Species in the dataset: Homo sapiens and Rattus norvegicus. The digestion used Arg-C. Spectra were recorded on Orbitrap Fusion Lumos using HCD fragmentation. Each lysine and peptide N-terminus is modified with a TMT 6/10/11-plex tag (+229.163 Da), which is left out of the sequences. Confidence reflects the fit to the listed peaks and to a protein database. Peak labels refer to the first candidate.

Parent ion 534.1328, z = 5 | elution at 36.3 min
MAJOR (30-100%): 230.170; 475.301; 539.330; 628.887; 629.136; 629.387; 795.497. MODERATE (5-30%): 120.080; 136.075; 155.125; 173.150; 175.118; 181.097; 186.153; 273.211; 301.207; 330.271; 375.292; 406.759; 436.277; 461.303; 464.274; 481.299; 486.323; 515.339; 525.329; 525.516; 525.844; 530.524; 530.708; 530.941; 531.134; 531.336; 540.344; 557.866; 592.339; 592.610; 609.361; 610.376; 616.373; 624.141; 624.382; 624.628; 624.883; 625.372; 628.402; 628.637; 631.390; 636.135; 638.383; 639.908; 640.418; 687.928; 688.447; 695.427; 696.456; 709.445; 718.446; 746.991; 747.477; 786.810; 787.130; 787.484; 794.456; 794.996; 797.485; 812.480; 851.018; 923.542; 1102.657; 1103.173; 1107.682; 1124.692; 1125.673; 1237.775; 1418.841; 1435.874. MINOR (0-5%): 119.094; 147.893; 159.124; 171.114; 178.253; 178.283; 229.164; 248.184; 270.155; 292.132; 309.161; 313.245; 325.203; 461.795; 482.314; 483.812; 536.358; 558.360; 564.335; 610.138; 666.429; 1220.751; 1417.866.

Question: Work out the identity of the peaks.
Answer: 120.080: imm. F, 136.075: imm. Y, 175.118: y1, 230.170: cleaved tag, 273.211: a1, 301.207: b1, 436.277: a2, 464.274: b2, 475.301: b4^2, 530.524: prec-H2O^5, 539.330: b5^2, 557.866: y5-NH3^2, 564.335: a3, 592.339: b3, 629.387: b7-H2O^2, 631.390: y6-NH3^2, 638.383: b7^2, 639.908: y6^2, 687.928: y7-NH3^2, 696.456: y7^2, 746.991: y8^2, 795.497: y9^2, 851.018: y10-NH3^2, 1237.775: b13-H2O^2

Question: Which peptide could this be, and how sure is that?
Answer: {"AYQKQPTIFQNKKR": "99%"}

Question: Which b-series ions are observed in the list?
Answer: b1, b2, b3, b4, b5 and b7.

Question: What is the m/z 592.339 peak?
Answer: m/z 592.339 corresponds to b3, i.e. the first 3 residues (AYQ), charge 1+.

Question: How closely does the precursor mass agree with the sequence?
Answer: Calculation gives m/z 534.1313, hence an error of +2.7 ppm.